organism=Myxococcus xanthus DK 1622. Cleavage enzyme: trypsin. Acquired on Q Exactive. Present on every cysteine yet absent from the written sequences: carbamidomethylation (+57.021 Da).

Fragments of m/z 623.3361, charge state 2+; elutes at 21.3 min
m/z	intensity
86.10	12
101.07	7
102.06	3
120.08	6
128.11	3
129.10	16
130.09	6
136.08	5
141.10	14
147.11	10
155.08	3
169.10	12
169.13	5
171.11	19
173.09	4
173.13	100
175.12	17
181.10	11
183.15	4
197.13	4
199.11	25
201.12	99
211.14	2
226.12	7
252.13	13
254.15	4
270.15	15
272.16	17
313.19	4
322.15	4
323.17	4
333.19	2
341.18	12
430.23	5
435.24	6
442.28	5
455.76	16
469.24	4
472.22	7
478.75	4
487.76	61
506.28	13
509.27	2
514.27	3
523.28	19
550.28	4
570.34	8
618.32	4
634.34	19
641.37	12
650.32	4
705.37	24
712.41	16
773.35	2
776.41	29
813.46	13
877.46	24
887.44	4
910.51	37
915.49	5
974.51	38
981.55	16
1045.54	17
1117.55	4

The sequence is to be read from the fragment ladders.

The precursor has m/z 623.3361 and charge 2+, which gives a neutral mass of 1244.658 Da.

y series, C-terminal end first, starting from the mass of water plus a proton (19.018):
y1 175.12: +156.10 = R
y2 322.15: +147.03 = M(+15.99)
y3 435.24: +113.09 = L/I
y4 506.28: +71.04 = A
y5 634.34: +128.06 = Q
y6 705.37: +71.03 = A
y7 776.41: +71.04 = A
y8 877.46: +101.05 = T
y9 974.51: +97.05 = P
y10 1045.54: +71.03 = A
The whole peptide (MH+) lies 200.12 above the last y ion, matching maybe L/I + S, or T + V; order not shown

The b-ion series, read from the N-terminus, with a start of 1.007 (one proton):
b2 201.12: +200.11 = maybe L/I + S, or T + V; order not shown
b3 272.16: +71.04 = A

From these steps alone: [200.11 Da]APTAAQALM[Oxidation]R. Any L could be I.

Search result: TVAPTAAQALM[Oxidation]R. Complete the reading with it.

- TV: calculated 200.116, observed 200.11
Whole peptide: calculated 1244.655 Da, measured 1244.658.

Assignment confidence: 99%
Annotation:
  86.10 L/I immonium
  101.07 Q immonium
  141.10 int(AP-CO)
  155.08 int(TA-H2O)
  169.10 int(AP)
  171.11 int(VA)
  173.09 int(TA)
  173.13 a2
  175.12 y1
  181.10 int(PT-H2O)
  199.11 int(PT)
  201.12 b2
  252.13 int(APT-H2O)
  254.15 b3-H2O
  270.15 int(APT)
  272.16 b3
  313.19 int(QAL)
  322.15 y2
  341.18 int(APTA)
  430.23 y8-H2O^2
  435.24 y3
  442.28 y4-CH4SO
  455.76 y9-CH4SO^2
  469.24 int(PTAAQ)
  478.75 y9-H2O^2
  487.76 y9^2
  506.28 y4
  514.27 y10-H2O^2
  523.28 y10^2
  570.34 y5-CH4SO
  634.34 y5
  641.37 y6-CH4SO
  705.37 y6
  712.41 y7-CH4SO
  776.41 y7
  813.46 y8-CH4SO
  877.46 y8
  910.51 y9-CH4SO
  974.51 y9
  981.55 y10-CH4SO
  1045.54 y10